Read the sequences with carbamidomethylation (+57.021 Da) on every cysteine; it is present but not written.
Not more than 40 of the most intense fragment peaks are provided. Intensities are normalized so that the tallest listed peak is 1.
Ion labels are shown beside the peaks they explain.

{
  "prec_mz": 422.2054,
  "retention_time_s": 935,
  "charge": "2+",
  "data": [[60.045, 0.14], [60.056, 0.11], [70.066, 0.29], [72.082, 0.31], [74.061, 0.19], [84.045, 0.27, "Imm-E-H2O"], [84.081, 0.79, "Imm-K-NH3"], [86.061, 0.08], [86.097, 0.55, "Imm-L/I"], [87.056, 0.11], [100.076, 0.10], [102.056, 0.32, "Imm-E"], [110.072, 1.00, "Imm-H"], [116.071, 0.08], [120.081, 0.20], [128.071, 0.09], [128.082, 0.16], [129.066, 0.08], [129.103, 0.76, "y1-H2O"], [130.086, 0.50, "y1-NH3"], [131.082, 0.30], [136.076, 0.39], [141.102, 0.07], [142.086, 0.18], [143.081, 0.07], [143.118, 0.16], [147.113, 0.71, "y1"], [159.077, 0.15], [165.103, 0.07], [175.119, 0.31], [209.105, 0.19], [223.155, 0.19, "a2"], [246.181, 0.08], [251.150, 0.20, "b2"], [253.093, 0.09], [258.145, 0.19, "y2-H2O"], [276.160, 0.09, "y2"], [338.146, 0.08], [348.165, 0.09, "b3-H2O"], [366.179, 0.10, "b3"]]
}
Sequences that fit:
1. HLDMAEK (98%)
Molecular formula: C35H58N10O12S | Precursor mass error: +0.7 ppm | Intensity explained: 59% | Cleavages seen: 4 of 6 | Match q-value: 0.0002 | Source protein: alpha-1,2-Mannosidase (mans-3, Q22120) | Position in protein: 435-441 | Observed mass: 842.396 Da

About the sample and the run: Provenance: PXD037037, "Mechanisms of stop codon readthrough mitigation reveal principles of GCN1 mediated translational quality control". Species in the dataset: Caenorhabditis elegans and Homo sapiens. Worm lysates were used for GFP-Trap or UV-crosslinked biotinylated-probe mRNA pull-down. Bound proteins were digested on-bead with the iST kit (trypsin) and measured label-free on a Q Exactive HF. The proteins underwent trypsin digestion. Fragmentation: HCD; instrument: Q Exactive HF.